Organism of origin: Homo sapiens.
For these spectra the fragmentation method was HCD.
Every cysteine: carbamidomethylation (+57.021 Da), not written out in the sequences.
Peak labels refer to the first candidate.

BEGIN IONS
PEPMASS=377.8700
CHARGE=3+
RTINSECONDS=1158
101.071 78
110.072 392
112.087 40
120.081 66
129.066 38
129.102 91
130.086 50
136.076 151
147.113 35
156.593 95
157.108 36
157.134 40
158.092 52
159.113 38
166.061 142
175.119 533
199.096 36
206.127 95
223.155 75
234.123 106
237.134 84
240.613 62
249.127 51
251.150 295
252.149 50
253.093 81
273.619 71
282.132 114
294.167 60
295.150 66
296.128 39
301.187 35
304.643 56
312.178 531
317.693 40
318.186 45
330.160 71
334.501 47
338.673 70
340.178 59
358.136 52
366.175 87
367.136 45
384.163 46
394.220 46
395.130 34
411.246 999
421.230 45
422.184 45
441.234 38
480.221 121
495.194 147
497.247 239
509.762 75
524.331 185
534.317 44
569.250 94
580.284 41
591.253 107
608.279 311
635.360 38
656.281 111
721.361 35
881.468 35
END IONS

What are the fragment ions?
175.119 (y1+) | 312.178 (y2+) | 156.593 (y2++) | 411.246 (y3+) | 206.127 (y3++) | 524.331 (y4+) | 441.234 (y7++) | 509.762 (y8++) | 340.178 (y8+++) | 251.150 (b2+) | 366.175 (b3+) | 480.221 (b4+) | 240.613 (b4++) | 608.279 (b5+) | 304.643 (b5++) | 721.361 (b6+) | 157.108 (y1-H2O+) | 158.092 (y1-NH3+) | 294.167 (y2-H2O+) | 295.150 (y2-NH3+) | 394.220 (y3-NH3+) | 635.360 (y5-NH3+) | 318.186 (y5-NH3++) | 591.253 (b5-NH3+) | 296.128 (b5-NH3++) | 223.155 (a2+) | 580.284 (a5+) | 237.134 (VH internal) | 253.093 (HD internal) | 358.136 (DNQ internal) | 367.136 (HDN internal) | 495.194 (HDNQ internal) | 101.071 (imm Q) | 110.072 (imm H) | 112.087 (imm R-NH3)

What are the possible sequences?
LHDNQIVHR, strong